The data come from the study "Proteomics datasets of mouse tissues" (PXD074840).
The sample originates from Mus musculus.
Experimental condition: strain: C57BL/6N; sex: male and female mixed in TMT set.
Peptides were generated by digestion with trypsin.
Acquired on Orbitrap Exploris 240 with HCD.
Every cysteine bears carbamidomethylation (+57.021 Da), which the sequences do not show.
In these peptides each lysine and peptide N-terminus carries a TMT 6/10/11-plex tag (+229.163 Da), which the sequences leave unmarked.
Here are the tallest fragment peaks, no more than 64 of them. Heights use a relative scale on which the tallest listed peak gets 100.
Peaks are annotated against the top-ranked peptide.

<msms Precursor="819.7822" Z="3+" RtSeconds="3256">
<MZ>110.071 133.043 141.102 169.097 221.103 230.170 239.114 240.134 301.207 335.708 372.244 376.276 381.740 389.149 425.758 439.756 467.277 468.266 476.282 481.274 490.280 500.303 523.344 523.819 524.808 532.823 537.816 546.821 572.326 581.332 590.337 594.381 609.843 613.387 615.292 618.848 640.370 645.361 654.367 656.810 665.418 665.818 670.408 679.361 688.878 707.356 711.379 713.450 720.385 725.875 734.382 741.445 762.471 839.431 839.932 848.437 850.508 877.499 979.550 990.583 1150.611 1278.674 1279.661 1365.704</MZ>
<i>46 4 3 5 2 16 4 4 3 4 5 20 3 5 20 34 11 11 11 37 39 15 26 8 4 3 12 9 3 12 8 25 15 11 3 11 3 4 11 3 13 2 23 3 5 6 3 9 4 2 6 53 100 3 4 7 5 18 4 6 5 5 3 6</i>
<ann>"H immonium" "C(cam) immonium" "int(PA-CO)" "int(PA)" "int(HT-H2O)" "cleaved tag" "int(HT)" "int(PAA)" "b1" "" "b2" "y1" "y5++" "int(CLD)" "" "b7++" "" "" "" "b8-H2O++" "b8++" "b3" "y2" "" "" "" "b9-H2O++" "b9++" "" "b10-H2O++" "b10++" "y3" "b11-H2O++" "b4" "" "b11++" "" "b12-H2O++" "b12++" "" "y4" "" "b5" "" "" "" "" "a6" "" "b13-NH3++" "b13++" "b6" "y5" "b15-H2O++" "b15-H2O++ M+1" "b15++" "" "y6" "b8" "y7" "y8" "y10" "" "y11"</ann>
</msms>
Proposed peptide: AAQIGAHTLSGACLDPAAFK, probability 99%
PTMs: only the fixed ones
Elemental formula: C103[13C]8H179N27[15N]2O31S
Monoisotopic mass: 2456.3252 Da
Precursor error: -0.2 ppm
Intensity explained: 85%
Backbone bonds with an ion: 19 of 19
Protein: Electron transfer flavoprotein-ubiquinone oxidoreductase, mitochondrial (Etfdh, Q921G7)
Location: 105-124
Protein's organism: Mus musculus
Neutral mass: 2456.325 Da
Order not shown by the fragments: none